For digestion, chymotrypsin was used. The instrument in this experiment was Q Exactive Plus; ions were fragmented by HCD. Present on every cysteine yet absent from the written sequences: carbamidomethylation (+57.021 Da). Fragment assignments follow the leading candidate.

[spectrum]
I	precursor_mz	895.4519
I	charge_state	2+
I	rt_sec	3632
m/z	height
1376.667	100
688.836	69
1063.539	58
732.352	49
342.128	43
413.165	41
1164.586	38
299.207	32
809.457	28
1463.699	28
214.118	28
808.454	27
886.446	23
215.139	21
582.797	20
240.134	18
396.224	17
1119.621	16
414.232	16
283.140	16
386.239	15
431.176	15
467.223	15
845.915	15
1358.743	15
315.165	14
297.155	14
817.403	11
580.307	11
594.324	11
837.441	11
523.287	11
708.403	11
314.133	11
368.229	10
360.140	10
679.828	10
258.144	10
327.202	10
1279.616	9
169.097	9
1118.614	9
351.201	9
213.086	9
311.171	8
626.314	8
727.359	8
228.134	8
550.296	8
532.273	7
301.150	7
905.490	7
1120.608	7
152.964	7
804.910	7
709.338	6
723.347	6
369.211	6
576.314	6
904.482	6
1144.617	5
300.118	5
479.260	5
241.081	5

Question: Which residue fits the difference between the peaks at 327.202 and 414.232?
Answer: A gap of 87.030 fits serine (S), residue mass 87.032.

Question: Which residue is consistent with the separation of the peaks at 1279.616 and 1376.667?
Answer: Delta = 97.051; match: proline (P) (residue mass 97.053).

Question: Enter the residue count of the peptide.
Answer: 16 residues.

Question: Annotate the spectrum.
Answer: 213.09 = internal PD, 214.12 = b3, 228.13 = internal GGL, 240.13 = internal EK-H2O, 258.14 = internal EK, 299.21 = a4, 300.12 = internal SPD, 314.13 = internal PDT, 315.17 = internal GGLS, 327.20 = b4, 386.24 = a5, 396.22 = b5-H2O, 414.23 = b5, 467.22 = y3, 532.27 = y8++, 580.31 = y4, 582.80 = y9++, 626.31 = b7, 679.83 = y11-H2O++, 688.84 = y11++, 708.40 = y5, 723.35 = y12-H2O++, 727.36 = b8, 732.35 = y12++, 804.91 = b15++, 817.40 = y14++, 837.44 = y6, 845.92 = y15++, 886.45 = parent-H2O++, 1063.54 = y8, 1164.59 = y9, 1279.62 = y10, 1376.67 = y11, 1463.70 = y12

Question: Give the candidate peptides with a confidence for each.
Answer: VGGLSPDTPEEKIREY
Est. probability: 0.99

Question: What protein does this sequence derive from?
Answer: Heterogeneous nuclear ribonucleoprotein D0 (HNRNPD, Q14103), residues 186 to 201.

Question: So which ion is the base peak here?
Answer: The identity of the m/z 1376.667 peak is y11: the last 11 residues (PDTPEEKIREY), charge 1+.

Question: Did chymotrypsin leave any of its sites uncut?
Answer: After L4; 1 in total.